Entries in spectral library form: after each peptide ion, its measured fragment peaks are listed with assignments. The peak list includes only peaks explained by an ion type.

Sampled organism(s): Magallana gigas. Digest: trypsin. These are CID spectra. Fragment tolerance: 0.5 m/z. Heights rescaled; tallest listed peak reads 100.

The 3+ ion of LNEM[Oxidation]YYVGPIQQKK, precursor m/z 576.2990
productMz:340.29 | rel_int:4 | assignment:b3-NH3; productMz:399.96 | rel_int:16 | assignment:y7++; productMz:487.34 | rel_int:4 | assignment:b4-NH3; productMz:531.09 | rel_int:16 | assignment:y9++; productMz:538.82 | rel_int:8 | assignment:y13+++; productMz:612.59 | rel_int:24 | assignment:y10++; productMz:686.08 | rel_int:28 | assignment:y11++; productMz:741.68 | rel_int:32 | assignment:y6; productMz:742.58 | rel_int:4 | assignment:y6 iso1; productMz:750.65 | rel_int:100 | assignment:y12++;
productMz:798.75 | rel_int:18 | assignment:y7 or y13-H2O++; productMz:807.67 | rel_int:59 | assignment:y13++
Confidence: 99%

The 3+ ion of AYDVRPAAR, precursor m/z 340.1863
productMz:136.11 | rel_int:2 | assignment:immonium Y; productMz:207.16 | rel_int:12 | assignment:a2; productMz:235.11 | rel_int:15 | assignment:b2; productMz:303.45 | rel_int:2 | assignment:b5++; productMz:335.35 | rel_int:3 | assignment:y6++; productMz:350.13 | rel_int:2 | assignment:b3; productMz:392.94 | rel_int:100 | assignment:y7++; productMz:414.34 | rel_int:4 | assignment:y4; productMz:474.47 | rel_int:8 | assignment:y8++
Confidence: 99%

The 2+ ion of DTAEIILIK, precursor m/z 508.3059
productMz:199.02 | rel_int:7 | assignment:b2-H2O; productMz:217.09 | rel_int:13 | assignment:b2; productMz:270.01 | rel_int:9 | assignment:b3-H2O; productMz:373.30 | rel_int:10 | assignment:y3; productMz:417.26 | rel_int:9 | assignment:b4; productMz:486.31 | rel_int:29 | assignment:y4; productMz:487.51 | rel_int:7 | assignment:y4 iso1; productMz:499.18 | rel_int:100 | assignment:parent-H2O++; productMz:599.50 | rel_int:20 | assignment:y5; productMz:643.27 | rel_int:12 | assignment:b6;
productMz:728.50 | rel_int:28 | assignment:y6; productMz:756.33 | rel_int:14 | assignment:b7; productMz:799.74 | rel_int:48 | assignment:y7; productMz:851.48 | rel_int:8 | assignment:b8-H2O; productMz:869.46 | rel_int:25 | assignment:b8
Confidence: 99%